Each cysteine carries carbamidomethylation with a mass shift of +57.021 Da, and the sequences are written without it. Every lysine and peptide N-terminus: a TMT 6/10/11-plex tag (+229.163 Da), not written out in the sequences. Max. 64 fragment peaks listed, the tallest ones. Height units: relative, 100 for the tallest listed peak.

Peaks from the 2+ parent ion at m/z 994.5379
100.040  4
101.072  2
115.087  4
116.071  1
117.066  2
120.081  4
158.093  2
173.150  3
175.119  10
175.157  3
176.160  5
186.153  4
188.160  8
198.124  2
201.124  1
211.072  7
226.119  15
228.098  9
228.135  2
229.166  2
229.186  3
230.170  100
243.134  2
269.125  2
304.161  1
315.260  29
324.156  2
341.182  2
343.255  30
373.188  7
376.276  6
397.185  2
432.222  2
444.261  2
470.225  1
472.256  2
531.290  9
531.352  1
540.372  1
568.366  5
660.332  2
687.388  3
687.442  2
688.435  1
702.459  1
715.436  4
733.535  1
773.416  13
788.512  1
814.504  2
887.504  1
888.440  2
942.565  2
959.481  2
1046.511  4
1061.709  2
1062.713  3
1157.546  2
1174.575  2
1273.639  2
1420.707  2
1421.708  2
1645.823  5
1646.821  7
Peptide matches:
1. LPQFVQSADLEVQER | 0.99
Modified residues: only the fixed ones | Formula: C85[13C]4H143N22[15N]O28 | Calculated mass: 1987.0577 Da | Precursor error: +1.8 ppm | Matched intensity: 70% | Backbone bonds with an ion: 13 of 14 | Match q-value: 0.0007 | Taxon: Mus musculus | Order not fixed by the main ion series: P2-Q3
Ion assignments: 101.072 (imm Q) | 120.081 (imm F) | 158.093 (y1-NH3) | 175.119 (y1) | 230.170 (intact tag) | 304.161 (y2) | 315.260 (a1) | 343.255 (b1) | 373.188 (int(PQF)) | 432.222 (y3) | 472.256 (int(PQFV)) | 531.290 (y4) | 540.372 (a3) | 568.366 (b3) | 660.332 (y5) | 687.442 (a4) | 715.436 (b4) | 773.416 (y6) | 814.504 (b5) | 888.440 (y7) | 942.565 (b6) | 959.481 (y8) | 1046.511 (y9) | 1157.546 (y10-NH3) | 1174.575 (y10) | 1273.639 (y11) | 1420.707 (y12) | 1421.708 (y12 isotope) | 1645.823 (y14) | 1646.821 (y14 isotope)

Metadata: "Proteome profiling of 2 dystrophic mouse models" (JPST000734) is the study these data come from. The biological material was derived from Mus musculus. Sample details: strain: C57BL/6 background; material: tibialis anterior muscle; health: mixed: healthy and Duchenne muscular dystrophy models; time: 16 weeks of age; multiplexed genotypes: wild type, mdx, mdx52 (3 mice each); fraction: IEF fraction 29. The peptides come from proteins digested with trypsin. The measurements used Q Exactive as the mass spectrometer and HCD for fragmentation.